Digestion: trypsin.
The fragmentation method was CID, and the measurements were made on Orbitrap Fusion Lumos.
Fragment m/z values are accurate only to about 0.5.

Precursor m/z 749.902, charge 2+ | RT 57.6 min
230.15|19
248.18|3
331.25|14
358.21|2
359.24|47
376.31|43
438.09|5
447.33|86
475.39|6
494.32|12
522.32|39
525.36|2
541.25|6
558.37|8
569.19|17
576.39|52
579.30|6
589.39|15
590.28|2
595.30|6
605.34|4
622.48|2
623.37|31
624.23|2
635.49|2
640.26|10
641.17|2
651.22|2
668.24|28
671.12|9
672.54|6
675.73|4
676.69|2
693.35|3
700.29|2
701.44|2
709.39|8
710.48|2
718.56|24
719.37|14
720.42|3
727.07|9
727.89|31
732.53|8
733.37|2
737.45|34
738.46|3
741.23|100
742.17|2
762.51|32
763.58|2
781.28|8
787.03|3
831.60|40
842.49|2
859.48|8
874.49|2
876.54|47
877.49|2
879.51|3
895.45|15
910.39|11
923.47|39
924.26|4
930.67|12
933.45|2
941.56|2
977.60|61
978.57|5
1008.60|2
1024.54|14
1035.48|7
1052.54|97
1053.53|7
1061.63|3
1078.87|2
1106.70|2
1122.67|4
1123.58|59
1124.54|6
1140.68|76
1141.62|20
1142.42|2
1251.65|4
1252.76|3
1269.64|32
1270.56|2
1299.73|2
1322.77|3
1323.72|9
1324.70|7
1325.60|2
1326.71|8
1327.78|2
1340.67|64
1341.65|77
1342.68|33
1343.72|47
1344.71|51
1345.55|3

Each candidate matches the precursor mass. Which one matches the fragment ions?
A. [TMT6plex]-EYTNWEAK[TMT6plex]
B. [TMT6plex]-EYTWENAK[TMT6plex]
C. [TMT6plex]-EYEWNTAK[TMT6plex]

A = [TMT6plex]-EYTNWEAK[TMT6plex].

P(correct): 0.99
Fragment ions:
ion	m/z
a1	331.25
b1	359.24
y1	376.31
y2	447.33
a2	494.32
b2	522.32
y3-H2O	558.37
y3	576.39
a3	595.30
b3-H2O	605.34
b3	623.37
b3 iso1	624.23
a4	709.39
b4	737.45
b4 iso1	738.46
parent-H2O(2+)	741.23
y4	762.51
y4 iso1	763.58
y5-NH3	859.48
y5	876.54
y5 iso1	877.49
a5	895.45
b5	923.47
y6	977.60
y6 iso1	978.57
a6	1024.54
b6-NH3	1035.48
b6	1052.54
b6 iso1	1053.53
y7-H2O	1122.67
b7	1123.58
b7 iso1	1124.54
y7	1140.68
y7 iso1	1141.62